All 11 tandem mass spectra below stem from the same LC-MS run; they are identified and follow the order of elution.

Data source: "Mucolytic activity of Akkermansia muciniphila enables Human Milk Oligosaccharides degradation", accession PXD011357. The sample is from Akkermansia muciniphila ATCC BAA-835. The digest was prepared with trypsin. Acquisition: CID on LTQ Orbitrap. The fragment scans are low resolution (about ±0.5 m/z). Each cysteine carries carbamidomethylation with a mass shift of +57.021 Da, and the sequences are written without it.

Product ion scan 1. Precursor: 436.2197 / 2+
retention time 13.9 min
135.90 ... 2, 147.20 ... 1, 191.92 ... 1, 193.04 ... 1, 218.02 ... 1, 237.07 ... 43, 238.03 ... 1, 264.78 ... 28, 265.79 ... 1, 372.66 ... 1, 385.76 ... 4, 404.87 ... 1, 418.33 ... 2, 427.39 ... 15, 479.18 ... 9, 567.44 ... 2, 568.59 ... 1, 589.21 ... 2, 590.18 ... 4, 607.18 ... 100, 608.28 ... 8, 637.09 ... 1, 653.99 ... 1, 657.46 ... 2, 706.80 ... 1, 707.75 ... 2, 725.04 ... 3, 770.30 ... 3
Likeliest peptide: TYQNFAK (confidence 99%)
Backbone bonds with an ion: 4 of 6; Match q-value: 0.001
Assigned peaks: [(479.18, "y4"), (607.18, "y5"), (770.30, "y6"), (385.76, "y6++"), (264.78, "b2"), (725.04, "b6"), (590.18, "y5-NH3"), (237.07, "a2"), (427.39, "prec-H2O++"), (608.28, "y5 isotope")]

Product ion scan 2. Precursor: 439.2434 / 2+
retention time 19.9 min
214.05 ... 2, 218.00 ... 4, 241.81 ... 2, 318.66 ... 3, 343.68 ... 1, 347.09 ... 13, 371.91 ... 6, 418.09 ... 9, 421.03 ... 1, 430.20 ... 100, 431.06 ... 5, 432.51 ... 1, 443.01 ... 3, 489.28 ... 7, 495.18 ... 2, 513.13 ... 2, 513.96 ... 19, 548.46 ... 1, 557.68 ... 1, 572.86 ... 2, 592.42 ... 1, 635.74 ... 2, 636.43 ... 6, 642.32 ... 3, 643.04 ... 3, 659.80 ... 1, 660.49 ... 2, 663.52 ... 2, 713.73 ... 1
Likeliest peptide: QLFAAEAK (confidence 99%)
Backbone bonds with an ion: 5 of 7; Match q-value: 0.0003
Assigned peaks: [(218.00, "y2"), (347.09, "y3"), (418.09, "y4"), (489.28, "y5"), (636.43, "y6"), (318.66, "y6++"), (371.91, "b3-NH3"), (443.01, "b4-NH3"), (513.96, "b5-NH3"), (642.32, "b6-H2O"), (430.20, "prec-H2O++")]

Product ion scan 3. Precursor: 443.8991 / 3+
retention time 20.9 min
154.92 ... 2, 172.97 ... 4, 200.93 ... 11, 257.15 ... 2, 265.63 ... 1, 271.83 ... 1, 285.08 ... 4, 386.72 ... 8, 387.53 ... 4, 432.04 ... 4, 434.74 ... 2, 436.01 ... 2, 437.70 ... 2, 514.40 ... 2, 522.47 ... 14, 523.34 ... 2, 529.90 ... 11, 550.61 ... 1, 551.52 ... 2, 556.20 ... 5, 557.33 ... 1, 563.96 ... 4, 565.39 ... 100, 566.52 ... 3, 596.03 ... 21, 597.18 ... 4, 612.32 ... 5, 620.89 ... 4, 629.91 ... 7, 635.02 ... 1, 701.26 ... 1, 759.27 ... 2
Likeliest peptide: AEAYGHGLEGVVK (confidence 99%)
Backbone bonds with an ion: 3 of 12; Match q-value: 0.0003
Assigned peaks: [(529.90, "y10++"), (565.39, "y11++"), (629.91, "y12++"), (200.93, "b2"), (620.89, "y12-H2O++")]

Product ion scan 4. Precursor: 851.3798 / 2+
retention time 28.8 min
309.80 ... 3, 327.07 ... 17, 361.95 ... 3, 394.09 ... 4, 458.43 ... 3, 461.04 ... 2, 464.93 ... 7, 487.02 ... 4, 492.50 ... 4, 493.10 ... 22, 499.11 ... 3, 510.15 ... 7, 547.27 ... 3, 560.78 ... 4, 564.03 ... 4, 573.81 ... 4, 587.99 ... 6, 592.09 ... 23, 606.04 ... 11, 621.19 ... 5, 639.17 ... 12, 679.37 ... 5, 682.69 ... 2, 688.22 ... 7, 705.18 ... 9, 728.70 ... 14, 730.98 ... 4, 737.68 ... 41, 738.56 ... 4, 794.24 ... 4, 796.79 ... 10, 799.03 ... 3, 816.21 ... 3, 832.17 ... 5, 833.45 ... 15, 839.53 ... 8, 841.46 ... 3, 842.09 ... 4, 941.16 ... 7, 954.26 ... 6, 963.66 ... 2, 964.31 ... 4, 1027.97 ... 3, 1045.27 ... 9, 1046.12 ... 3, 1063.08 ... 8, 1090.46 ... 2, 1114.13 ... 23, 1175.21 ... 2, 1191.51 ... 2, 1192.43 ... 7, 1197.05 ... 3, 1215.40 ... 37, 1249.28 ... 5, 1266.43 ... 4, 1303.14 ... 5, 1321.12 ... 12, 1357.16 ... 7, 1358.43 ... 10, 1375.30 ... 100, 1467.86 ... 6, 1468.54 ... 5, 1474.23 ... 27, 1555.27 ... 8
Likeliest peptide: NLVCTCDTVEEFSK (confidence 99%)
Backbone bonds with an ion: 12 of 13; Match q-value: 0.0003
Assigned peaks: [(510.15, "y4"), (639.17, "y5"), (954.26, "y8"), (1114.13, "y9"), (1215.40, "y10"), (1375.30, "y11"), (688.22, "y11++"), (1474.23, "y12"), (737.68, "y12++"), (794.24, "y13++"), (327.07, "b3"), (487.02, "b4"), (587.99, "b5"), (964.31, "b8"), (1063.08, "b9"), (1192.43, "b10"), (1321.12, "b11"), (1468.54, "b12"), (1555.27, "b13"), (493.10, "y4-NH3"), (621.19, "y5-H2O"), (1358.43, "y11-NH3"), (728.70, "y12-H2O++"), (730.98, "b6-NH3"), (1045.27, "b9-H2O"), (1175.21, "b10-NH3")]

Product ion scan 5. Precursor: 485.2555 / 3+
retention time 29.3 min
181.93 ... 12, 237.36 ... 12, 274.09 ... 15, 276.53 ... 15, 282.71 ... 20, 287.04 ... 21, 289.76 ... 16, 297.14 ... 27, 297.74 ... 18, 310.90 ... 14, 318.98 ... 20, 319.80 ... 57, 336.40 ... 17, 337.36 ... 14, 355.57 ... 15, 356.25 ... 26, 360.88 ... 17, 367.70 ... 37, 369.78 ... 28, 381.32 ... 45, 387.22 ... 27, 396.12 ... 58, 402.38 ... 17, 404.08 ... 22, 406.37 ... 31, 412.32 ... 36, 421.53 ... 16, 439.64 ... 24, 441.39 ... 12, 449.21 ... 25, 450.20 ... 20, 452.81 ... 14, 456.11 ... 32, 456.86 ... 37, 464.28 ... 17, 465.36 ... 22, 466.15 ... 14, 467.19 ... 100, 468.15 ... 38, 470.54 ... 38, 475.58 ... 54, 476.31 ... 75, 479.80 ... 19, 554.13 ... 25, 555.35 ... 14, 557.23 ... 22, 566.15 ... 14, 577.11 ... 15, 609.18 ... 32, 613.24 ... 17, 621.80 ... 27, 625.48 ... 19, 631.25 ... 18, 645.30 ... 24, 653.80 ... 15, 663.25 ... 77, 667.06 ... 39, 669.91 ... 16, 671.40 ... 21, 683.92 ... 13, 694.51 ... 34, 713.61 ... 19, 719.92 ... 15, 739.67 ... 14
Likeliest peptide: FYALPQAPQQYK (confidence 90%)
Backbone bonds with an ion: 4 of 11; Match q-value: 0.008
Assigned peaks: [(566.15, "y4"), (663.25, "y5"), (367.70, "y6++"), (653.80, "y11++"), (360.88, "b6++"), (396.12, "b7++")]

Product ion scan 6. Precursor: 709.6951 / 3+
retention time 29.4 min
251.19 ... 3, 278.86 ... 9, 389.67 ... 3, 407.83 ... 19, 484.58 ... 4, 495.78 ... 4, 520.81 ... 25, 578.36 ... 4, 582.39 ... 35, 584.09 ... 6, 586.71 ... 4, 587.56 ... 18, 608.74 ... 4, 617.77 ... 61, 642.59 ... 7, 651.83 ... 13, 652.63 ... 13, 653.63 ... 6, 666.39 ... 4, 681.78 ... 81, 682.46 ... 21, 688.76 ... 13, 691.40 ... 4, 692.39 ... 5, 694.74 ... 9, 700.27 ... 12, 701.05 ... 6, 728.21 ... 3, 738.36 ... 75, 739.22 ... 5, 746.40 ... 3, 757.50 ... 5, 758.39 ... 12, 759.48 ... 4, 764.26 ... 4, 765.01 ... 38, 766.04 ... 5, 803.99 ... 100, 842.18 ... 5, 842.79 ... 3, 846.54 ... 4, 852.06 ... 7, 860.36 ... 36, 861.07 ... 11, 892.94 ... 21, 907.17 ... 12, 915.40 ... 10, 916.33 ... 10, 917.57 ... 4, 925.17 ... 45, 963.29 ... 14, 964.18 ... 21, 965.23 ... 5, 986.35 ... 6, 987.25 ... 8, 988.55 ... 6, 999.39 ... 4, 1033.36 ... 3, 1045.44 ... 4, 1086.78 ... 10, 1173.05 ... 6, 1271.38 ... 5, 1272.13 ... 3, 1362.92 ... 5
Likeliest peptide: DYEIMLQAPQAAQGNPKPR (confidence 90%)
Backbone bonds with an ion: 8 of 18; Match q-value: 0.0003
Assigned peaks: [(582.39, "y11++"), (617.77, "y12++"), (681.78, "y13++"), (738.36, "y14++"), (803.99, "y15++"), (860.36, "y16++"), (925.17, "y17++"), (278.86, "b2"), (407.83, "b3"), (520.81, "b4"), (651.83, "b5"), (765.01, "b6"), (892.94, "b7"), (964.18, "b8"), (758.39, "b14++"), (766.04, "b6 isotope"), (965.23, "b8 isotope")]

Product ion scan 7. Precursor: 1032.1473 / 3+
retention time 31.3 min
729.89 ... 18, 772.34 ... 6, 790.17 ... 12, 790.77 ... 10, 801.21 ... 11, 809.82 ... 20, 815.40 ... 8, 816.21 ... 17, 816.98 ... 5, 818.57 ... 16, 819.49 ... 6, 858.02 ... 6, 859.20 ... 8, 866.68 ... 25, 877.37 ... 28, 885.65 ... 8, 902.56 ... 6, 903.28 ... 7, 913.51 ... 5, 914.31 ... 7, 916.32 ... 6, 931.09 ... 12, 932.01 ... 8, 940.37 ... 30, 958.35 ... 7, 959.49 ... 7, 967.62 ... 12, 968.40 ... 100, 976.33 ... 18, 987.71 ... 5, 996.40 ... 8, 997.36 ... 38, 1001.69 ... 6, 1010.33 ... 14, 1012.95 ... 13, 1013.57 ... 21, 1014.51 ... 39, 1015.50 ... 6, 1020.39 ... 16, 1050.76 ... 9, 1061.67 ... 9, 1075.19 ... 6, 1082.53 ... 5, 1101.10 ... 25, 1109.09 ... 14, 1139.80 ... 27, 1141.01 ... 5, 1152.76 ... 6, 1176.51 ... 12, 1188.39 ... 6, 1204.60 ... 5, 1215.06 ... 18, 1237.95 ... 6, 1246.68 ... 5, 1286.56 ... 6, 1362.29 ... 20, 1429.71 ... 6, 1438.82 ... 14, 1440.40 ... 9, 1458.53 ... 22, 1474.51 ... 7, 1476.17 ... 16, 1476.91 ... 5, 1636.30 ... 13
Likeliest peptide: LAQECDVDVANFNCPGQTVVSGTEEGVAK (confidence 90%)
Backbone bonds with an ion: 13 of 28; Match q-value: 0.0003
Assigned peaks: [(790.17, "y8"), (877.37, "y9"), (976.33, "y10"), (1075.19, "y11"), (1176.51, "y12"), (1458.53, "y15"), (729.89, "y15++"), (866.68, "y17++"), (940.37, "y18++"), (997.36, "y19++"), (1082.53, "y21++"), (1139.80, "y22++"), (816.21, "b7"), (931.09, "b8"), (1101.10, "b10"), (1362.29, "b12"), (1636.30, "b14"), (818.57, "b14++"), (1010.33, "b18++"), (1109.09, "b20++"), (1152.76, "b21++"), (1438.82, "b27++"), (1474.51, "b28++"), (859.20, "y9-H2O"), (958.35, "y10-H2O"), (1050.76, "b19-H2O++"), (809.82, "y16++ or b14-H2O++"), (932.01, "b8 isotope")]

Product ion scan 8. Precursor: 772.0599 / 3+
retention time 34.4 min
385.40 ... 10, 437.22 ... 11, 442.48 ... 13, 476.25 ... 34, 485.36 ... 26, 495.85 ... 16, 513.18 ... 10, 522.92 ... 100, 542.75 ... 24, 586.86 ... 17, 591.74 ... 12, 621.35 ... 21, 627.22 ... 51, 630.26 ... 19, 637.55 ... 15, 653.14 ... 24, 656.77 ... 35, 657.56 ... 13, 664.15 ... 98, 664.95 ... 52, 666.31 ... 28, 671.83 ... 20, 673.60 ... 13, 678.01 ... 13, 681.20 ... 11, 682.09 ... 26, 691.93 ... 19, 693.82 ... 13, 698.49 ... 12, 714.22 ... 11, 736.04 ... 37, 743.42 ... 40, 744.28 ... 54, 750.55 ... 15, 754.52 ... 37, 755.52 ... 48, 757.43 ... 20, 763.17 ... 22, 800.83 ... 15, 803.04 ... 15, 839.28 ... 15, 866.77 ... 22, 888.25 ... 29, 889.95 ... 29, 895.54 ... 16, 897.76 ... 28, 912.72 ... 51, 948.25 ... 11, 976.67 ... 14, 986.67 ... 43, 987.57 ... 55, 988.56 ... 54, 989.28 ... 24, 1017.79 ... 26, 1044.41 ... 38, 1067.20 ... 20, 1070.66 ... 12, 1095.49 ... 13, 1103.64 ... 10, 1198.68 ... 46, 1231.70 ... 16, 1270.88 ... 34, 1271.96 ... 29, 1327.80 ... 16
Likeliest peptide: FRPAETVSVPWPSGGSGDAAGLR (confidence 90%)
Backbone bonds with an ion: 6 of 22; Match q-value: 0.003
Assigned peaks: [(1044.41, "y12"), (522.92, "y12++"), (1327.80, "y14"), (664.15, "y14++"), (714.22, "y15++"), (757.43, "y16++"), (888.25, "b8"), (987.57, "b9"), (542.75, "b10++"), (1070.66, "b22++"), (976.67, "b20-H2O++")]

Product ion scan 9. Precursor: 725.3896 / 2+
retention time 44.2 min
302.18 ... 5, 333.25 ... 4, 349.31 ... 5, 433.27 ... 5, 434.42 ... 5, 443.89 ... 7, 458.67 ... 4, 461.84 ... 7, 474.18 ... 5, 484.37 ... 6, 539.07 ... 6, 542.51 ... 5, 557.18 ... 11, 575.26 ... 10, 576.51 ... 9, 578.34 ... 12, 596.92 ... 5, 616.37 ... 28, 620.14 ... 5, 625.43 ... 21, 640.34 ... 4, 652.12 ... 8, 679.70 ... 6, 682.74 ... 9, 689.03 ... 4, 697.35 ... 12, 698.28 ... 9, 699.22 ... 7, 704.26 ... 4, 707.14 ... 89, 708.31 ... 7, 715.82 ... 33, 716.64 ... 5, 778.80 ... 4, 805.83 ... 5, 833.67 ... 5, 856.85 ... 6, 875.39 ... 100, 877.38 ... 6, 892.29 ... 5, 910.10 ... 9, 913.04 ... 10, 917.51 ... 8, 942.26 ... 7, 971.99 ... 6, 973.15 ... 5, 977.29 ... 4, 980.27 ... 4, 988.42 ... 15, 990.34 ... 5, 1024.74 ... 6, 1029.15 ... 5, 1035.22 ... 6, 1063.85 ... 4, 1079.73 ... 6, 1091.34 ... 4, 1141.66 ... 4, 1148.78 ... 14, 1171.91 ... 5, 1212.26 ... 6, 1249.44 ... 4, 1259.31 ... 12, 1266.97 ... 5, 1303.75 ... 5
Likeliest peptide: LSTCLPELEFIK (confidence 99%)
Backbone bonds with an ion: 5 of 11; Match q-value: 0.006
Assigned peaks: [(875.39, "y7"), (988.42, "y8"), (1148.78, "y9"), (1249.44, "y10"), (625.43, "y10++"), (302.18, "b3"), (575.26, "b5"), (1303.75, "b11"), (616.37, "y10-H2O++"), (557.18, "b5-H2O")]

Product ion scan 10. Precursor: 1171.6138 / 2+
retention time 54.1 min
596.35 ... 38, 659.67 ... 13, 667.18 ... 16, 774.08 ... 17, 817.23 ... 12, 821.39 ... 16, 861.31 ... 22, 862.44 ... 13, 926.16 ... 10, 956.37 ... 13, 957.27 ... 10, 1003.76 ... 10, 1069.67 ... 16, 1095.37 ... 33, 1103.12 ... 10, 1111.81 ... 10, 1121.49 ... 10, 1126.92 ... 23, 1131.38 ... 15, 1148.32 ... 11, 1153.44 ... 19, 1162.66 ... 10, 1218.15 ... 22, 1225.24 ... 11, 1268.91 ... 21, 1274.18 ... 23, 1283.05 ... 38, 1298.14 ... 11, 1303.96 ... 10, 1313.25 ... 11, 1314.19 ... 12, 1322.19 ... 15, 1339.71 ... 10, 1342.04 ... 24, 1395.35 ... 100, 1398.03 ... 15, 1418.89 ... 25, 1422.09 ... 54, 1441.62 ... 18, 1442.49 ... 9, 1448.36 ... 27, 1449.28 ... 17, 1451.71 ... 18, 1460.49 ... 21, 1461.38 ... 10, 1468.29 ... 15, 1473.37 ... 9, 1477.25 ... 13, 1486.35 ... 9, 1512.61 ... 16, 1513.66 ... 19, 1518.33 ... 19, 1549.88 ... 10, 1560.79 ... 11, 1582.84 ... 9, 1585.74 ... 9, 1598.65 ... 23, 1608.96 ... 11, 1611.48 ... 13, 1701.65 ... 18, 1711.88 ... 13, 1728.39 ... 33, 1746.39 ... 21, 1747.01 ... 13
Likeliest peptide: EAIGEMLPEVVAFSSSVPLNPR (confidence 90%)
Backbone bonds with an ion: 6 of 21; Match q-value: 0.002
Assigned peaks: [(596.35, "y5"), (956.37, "y9"), (1598.65, "y15"), (1711.88, "y16"), (1069.67, "b10"), (1560.79, "b15"), (1162.66, "prec-H2O++")]

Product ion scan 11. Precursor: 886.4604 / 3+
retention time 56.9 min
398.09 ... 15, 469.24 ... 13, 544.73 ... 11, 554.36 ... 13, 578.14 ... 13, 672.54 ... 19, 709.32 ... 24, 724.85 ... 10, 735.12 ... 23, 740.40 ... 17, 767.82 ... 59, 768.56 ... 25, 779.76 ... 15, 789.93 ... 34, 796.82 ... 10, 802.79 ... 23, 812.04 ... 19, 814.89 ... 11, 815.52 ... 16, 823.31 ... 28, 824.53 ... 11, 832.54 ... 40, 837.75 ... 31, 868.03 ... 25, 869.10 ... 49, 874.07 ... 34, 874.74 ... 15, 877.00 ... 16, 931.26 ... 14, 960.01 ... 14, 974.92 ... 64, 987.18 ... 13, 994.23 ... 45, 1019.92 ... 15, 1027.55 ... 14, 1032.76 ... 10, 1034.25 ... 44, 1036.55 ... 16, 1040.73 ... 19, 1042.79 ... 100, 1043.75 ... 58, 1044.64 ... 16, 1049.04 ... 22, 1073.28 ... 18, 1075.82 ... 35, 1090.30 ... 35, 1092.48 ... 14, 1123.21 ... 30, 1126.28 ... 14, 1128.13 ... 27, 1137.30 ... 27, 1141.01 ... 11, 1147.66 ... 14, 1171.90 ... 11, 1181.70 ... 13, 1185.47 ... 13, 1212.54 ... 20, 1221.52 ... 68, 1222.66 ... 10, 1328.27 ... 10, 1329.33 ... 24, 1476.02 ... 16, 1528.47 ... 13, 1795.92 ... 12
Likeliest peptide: LSAIPNISVVEPQGAFYFFVDTSR (confidence 90%)
Backbone bonds with an ion: 8 of 23; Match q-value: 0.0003
Assigned peaks: [(1034.25, "y8"), (767.82, "y13++"), (832.54, "y14++"), (931.26, "y16++"), (974.92, "y17++"), (1137.30, "y20++"), (709.32, "b7"), (994.23, "b10"), (1123.21, "b11"), (1040.73, "b19++"), (1090.30, "b20++"), (823.31, "y14-H2O++"), (578.14, "b6-H2O")]